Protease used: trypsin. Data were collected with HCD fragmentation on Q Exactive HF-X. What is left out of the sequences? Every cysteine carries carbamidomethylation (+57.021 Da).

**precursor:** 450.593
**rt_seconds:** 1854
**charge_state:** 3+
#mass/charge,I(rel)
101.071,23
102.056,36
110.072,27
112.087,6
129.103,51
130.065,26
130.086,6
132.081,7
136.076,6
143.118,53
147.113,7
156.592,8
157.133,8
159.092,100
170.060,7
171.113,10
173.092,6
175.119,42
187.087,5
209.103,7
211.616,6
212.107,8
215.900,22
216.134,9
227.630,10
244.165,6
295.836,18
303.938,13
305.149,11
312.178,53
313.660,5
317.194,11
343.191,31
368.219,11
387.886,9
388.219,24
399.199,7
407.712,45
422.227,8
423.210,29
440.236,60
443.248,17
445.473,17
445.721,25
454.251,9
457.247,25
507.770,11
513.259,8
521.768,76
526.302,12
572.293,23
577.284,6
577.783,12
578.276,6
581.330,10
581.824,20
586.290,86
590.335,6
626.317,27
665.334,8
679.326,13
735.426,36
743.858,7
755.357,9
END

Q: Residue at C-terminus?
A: That is arginine (R).

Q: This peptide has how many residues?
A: 13 residues long.

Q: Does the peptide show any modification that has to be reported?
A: No modifications to list.

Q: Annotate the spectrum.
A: 175.119 (y1 +R), 317.194 (y3 +AA), 454.251 (y4 +H), 227.630 (y4(2+)), 735.426 (y7 +PAL), 368.219 (y7(2+)), 526.302 (y10(2+) +TSK), 590.335 (y11(2+) +Q), 171.113 (b2 +GI), 581.330 (y11-H2O(2+)), 581.824 (y11-NH3(2+)), 143.118 (a2), 101.071 (imm. Q), 110.072 (imm. H), 112.087 (imm. R-NH3)

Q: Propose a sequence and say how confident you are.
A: GIQTSKPALHAAR (confidence 0.99)

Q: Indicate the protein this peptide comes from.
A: Syntaxin-5 (Stx5, Q8K1E0), residues 77 to 89; number of other genes with the same peptide: 1.

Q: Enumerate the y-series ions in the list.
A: y1, y3, y4, y7, y10 and y11.